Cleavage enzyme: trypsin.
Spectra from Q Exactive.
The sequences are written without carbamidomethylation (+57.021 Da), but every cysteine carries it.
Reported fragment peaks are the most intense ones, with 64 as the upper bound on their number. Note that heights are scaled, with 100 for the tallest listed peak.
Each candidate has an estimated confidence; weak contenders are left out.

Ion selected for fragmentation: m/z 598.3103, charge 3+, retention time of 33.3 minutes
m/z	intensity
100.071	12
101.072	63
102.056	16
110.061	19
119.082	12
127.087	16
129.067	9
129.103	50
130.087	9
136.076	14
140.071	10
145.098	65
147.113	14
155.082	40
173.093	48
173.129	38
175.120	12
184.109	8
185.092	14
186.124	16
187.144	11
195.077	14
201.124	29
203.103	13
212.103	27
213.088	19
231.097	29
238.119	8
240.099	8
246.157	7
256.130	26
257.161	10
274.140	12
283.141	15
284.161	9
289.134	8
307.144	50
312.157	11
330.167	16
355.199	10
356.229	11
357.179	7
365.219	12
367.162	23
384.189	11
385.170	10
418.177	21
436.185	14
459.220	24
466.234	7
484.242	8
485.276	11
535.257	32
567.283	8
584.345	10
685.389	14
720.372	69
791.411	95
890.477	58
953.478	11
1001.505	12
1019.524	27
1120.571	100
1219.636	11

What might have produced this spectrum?
ATQTATVTEVAGKVECK
Reliability: 99%

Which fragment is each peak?
147.113 (y1+) | 307.144 (y2+) | 436.185 (y3+) | 535.257 (y4+) | 720.372 (y6+) | 791.411 (y7+) | 890.477 (y8+) | 1019.524 (y9+) | 1120.571 (y10+) | 1219.636 (y11+) | 173.093 (b2+) | 129.103 (y1-H2O+) | 130.087 (y1-NH3+) | 289.134 (y2-H2O+) | 418.177 (y3-H2O+) | 1001.505 (y9-H2O+) | 155.082 (b2-H2O+) | 283.141 (b3-H2O+) | 384.189 (b4-H2O+) | 385.170 (b4-NH3+) | 145.098 (a2+) | 129.067 (int. AG) | 173.129 (int. TV-CO) | 186.124 (int. GK) | 201.124 (int. TV) | 203.103 (int. TE-CO) | 213.088 (int. TE-H2O) | 231.097 (int. TE) | 256.130 (int. TAT-H2O) | 257.161 (int. AGK) | 274.140 (int. TAT) | 312.157 (int. VTE-H2O) | 330.167 (int. VTE) | 356.229 (int. VAGK) | 357.179 (int. EVAG) | 101.072 (immonium Q) | 102.056 (immonium E)